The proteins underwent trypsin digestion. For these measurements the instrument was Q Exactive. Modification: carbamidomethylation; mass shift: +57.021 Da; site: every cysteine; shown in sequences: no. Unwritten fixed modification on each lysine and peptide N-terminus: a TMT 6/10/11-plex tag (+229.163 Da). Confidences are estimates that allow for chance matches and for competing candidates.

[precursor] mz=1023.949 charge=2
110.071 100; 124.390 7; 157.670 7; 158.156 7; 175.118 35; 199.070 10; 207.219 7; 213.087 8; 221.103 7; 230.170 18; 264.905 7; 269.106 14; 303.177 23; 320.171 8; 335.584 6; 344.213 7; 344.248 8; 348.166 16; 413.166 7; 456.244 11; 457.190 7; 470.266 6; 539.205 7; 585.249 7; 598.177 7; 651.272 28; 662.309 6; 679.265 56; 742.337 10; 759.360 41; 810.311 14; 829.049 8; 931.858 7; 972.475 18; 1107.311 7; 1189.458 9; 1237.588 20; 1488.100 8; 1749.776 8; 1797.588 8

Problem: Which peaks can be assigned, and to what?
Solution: y1 175.118, y2 303.177, y5 662.309, y6 759.360, y8 972.475, y10 1237.588, b7 1189.458, y6-NH3 742.337, int PTEE 457.190, int PTEEQ 585.249, immonium H 110.071, cleaved tag 230.170

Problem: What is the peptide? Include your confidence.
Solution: S[Phospho]EHM[Oxidation]HQNVPTEEQR (confidence 0.95)